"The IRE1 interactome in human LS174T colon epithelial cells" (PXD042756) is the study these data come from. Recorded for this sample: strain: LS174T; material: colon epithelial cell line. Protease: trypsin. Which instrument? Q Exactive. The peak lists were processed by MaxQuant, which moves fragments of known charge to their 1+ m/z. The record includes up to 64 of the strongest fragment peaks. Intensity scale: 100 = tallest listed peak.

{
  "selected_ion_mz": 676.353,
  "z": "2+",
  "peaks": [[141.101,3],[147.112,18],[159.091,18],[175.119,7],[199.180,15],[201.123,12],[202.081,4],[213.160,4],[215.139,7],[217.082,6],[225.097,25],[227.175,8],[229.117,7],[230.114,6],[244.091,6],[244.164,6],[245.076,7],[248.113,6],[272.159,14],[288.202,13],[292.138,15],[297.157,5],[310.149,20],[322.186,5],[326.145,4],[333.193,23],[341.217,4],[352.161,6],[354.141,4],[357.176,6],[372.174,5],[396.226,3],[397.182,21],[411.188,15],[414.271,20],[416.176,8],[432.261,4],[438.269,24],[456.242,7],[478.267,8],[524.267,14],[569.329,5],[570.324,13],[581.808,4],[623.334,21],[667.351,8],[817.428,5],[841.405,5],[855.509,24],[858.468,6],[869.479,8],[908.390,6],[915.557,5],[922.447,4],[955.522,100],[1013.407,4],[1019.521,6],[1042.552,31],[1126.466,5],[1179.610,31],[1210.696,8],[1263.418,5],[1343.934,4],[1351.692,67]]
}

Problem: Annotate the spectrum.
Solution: 955.522 (y8); 1351.692 (prec); 1042.552 (y9); 1179.610 (y10); 333.193 (y2); 397.182 (b4); 623.334 (internal-PPTDLV); 310.149 (b3); 159.091 (Imm-W); 147.112 (y1); 411.188 (internal-PPTD); 292.138 (b3-H2O); 524.267 (internal-PPTDL); 667.351 (prec-H2O 2+); 478.267 (y8 2+); 858.468 (y7); 1019.521 (b10); 432.261 (y3); 326.145 (internal-THS)

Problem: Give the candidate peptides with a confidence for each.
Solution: ATHSPPTDLVWK (confident, 99%)

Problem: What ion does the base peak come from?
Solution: What appears at m/z 955.522 is y8, namely the last 8 residues (PPTDLVWK), charge 1+.